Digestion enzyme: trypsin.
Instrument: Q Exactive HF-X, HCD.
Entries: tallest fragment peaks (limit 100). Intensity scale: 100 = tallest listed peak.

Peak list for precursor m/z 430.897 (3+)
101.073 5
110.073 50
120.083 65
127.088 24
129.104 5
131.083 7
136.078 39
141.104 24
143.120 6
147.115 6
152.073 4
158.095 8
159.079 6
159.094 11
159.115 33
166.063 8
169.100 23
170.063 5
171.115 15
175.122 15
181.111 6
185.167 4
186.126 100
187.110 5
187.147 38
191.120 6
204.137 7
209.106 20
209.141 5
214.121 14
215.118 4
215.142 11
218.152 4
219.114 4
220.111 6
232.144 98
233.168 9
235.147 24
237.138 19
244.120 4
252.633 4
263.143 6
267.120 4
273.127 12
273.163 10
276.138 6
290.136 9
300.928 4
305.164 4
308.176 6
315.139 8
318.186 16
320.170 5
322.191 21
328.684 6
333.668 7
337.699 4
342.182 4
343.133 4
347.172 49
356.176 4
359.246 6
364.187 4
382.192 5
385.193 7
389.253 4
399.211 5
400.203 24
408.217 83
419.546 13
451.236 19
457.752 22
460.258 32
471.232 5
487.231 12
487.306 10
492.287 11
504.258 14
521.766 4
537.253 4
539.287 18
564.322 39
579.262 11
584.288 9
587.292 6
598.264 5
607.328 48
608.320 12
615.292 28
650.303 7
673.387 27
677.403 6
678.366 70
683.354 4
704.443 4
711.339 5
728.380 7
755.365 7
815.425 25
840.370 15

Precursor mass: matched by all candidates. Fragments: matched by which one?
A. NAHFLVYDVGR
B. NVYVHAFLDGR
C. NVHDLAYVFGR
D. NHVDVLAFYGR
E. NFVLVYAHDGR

NVYVHAFLDGR, labeled B.

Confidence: almost certain, 99%
Annotated peaks: Imm-H at 110.073, Imm-F at 120.083, Imm-Y at 136.078, y(1)-NH3 at 158.095, y(1) at 175.122, HA-CO internal at 181.111, a(2) at 186.126, AF-CO internal at 191.120, HA internal at 209.106, VH-CO internal at 209.141, b(2) at 214.121, y(2)-NH3 at 215.118, AF internal at 219.114, y(2) at 232.144, VY-CO internal at 235.147, VH internal at 237.138, VY internal at 263.143, VHA internal at 308.176, y(3) at 347.172, HAF internal at 356.176, y(7)-H2O(2+) at 399.211, YVH internal at 400.203, y(7)(2+) at 408.217, y(8)(2+) at 457.752, y(4) at 460.258, b(9)-NH3(2+) at 521.766, y(9)(2+) at 539.287, y(5) at 607.328, y(6) at 678.366, y(7) at 815.425